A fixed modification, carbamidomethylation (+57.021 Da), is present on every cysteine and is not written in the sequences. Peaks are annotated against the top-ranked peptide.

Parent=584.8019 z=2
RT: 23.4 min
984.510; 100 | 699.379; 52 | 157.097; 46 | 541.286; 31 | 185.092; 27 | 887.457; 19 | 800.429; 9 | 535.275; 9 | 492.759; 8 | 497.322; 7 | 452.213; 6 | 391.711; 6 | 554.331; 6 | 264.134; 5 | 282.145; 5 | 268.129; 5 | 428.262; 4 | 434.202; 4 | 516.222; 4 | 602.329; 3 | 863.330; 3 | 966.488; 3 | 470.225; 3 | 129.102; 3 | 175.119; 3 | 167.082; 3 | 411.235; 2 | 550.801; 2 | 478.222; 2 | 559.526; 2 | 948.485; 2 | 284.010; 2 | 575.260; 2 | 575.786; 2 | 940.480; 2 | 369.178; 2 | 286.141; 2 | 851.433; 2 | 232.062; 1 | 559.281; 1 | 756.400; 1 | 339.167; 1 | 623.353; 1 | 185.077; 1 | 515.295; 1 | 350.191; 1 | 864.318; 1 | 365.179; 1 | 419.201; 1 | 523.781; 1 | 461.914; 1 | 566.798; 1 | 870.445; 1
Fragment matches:
175.12	y1
428.26	y4
515.30	y5
602.33	y6
699.38	y7
350.19	y7 2+
800.43	y8
887.46	y9
984.51	y10
492.76	y10 2+
541.29	y11 2+
185.09	b2
282.15	b3
369.18	b4
470.23	b5
411.24	y4-NH3
391.71	y8-H2O 2+
167.08	b2-H2O
264.13	b3-H2O
452.21	b5-H2O
157.10	a2
268.13	int(PST-H2O)
286.14	int(PST)
Candidate: SPPSTPSSPGVR, probability 0.99
PTMs: none; Mass error: +0.7 ppm; Share of listed intensity explained: 83%; Bonds covered: 9 of 11; From protein: CapZ-interacting protein (RCSD1, Q6JBY9); Protein positions: 120-131; Taxon: Homo sapiens; Stretches of unproven order: P9-V11

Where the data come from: The biological source of the sample is Homo sapiens. Fragmentation mode: HCD.